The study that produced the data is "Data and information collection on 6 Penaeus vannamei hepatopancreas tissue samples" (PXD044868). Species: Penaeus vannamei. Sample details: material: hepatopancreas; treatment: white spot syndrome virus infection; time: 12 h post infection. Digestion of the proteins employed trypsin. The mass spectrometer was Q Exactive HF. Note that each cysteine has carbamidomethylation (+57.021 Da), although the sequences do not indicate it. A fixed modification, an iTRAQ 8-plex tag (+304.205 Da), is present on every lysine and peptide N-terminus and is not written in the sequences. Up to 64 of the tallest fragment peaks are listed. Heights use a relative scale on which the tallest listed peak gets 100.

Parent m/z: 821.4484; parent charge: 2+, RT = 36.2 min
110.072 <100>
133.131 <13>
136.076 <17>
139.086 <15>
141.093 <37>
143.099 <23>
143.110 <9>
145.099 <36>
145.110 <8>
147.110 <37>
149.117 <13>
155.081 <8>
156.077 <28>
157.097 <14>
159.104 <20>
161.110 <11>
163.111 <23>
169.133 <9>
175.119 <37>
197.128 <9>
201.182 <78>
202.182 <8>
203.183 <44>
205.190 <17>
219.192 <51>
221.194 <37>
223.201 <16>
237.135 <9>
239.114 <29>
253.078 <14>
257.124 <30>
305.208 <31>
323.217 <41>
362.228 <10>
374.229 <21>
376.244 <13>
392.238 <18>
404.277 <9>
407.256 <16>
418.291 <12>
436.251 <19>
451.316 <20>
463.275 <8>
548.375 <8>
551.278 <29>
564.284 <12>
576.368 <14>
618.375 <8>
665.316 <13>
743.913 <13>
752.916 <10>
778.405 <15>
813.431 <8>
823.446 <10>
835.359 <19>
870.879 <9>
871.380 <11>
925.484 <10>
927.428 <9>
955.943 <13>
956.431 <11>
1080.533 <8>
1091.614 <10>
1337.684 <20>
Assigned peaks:
m/z 110.07: Imm-H
m/z 551.28: b2
m/z 156.08: y1
m/z 436.25: b1
m/z 778.41: b4
m/z 665.32: b3
m/z 743.91: b7^2
m/z 1091.61: y6
m/z 925.48: b5
Sequences that fit:
* MDNIFKEH	moderate
Measured neutral mass: 1640.882 Da